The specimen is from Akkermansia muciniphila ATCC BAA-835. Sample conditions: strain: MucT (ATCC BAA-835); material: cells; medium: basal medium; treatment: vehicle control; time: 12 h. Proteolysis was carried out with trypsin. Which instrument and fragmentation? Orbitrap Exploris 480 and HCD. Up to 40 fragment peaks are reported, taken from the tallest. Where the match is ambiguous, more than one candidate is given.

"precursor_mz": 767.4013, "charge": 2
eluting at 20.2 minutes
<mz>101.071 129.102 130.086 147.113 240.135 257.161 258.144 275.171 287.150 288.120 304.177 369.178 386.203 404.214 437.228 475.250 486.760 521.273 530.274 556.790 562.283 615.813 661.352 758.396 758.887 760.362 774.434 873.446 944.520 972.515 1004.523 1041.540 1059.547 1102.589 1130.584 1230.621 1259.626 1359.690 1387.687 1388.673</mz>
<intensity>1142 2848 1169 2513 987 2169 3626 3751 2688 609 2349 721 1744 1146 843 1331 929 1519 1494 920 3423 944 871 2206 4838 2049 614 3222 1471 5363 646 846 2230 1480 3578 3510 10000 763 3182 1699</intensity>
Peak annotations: y_1 (147.113), y_2 (275.171), y_3 (404.214), y_4 (475.250), y_5 (562.283), y_6 (661.352), y_7 (774.434), y_9 (1004.523), y_11 (1230.621), y_11²⁺ (615.813), b_2 (304.177), b_4 (530.274), b_6 (760.362), b_7 (873.446), b_7²⁺ (437.228), b_8 (972.515), b_8²⁺ (486.760), b_9 (1059.547), b_10 (1130.584), b_11 (1259.626), b_12 (1387.687), y_1-H2O (129.102), y_1-NH3 (130.086), y_2-H2O (257.161), y_2-NH3 (258.144), y_3-H2O (386.203), b_2-NH3 (287.150), b_9-H2O (1041.540), b_9-H2O²⁺ (521.273), b_10-H2O²⁺ (556.790), a_8 (944.520), a_10 (1102.589), a_12 (1359.690), precursor-H2O²⁺ (758.396), precursor-NH3²⁺ (758.887), internal-SAE (288.120), imm(Q) (101.071)
Potential peptides: {"FRPETELVSAEQK": "secure"}
Calculated monoisotopic mass: 1532.7835 Da
Intensity explained: 96%
Cleavages seen: 9 of 12
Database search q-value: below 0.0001
Protein's organism: Akkermansia muciniphila
Residues the ladder does not order: F1-R2, P3-E4, T5-E6